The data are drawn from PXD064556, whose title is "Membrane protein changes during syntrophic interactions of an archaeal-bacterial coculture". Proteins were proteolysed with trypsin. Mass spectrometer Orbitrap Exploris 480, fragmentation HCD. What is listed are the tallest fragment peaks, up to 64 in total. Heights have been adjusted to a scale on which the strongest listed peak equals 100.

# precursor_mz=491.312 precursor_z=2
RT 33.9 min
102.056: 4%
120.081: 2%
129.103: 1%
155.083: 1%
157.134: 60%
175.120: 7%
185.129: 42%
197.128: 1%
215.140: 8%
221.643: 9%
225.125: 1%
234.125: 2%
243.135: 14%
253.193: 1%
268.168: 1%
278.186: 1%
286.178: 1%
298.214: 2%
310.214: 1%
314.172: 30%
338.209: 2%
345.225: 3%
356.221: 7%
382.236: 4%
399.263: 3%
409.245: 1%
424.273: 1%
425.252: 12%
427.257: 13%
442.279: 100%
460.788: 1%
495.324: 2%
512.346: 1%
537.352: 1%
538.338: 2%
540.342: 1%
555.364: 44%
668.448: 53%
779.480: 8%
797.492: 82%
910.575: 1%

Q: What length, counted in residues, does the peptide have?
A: A total of 9 residues.

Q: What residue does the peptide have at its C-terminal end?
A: R, arginine.

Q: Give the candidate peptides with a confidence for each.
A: ALELLPGLR - high

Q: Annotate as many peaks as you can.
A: 102.056 -> immonium E, 155.083 -> int PG, 157.134 -> a2, 175.120 -> y1, 185.129 -> b2, 215.140 -> int LE-CO, 221.643 -> y4²⁺, 225.125 -> int LE-H2O, 243.135 -> int LE, 268.168 -> int LPG, 278.186 -> y5²⁺, 286.178 -> a3, 314.172 -> b3, 338.209 -> int LEL-H2O, 345.225 -> y3, 356.221 -> int LEL, 399.263 -> a4, 409.245 -> b4-H2O, 425.252 -> y4-NH3, 427.257 -> b4, 442.279 -> y4, 512.346 -> a5, 538.338 -> y5-NH3, 540.342 -> b5, 555.364 -> y5, 668.448 -> y6, 779.480 -> y7-H2O, 797.492 -> y7, 910.575 -> y8

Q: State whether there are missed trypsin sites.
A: It has none.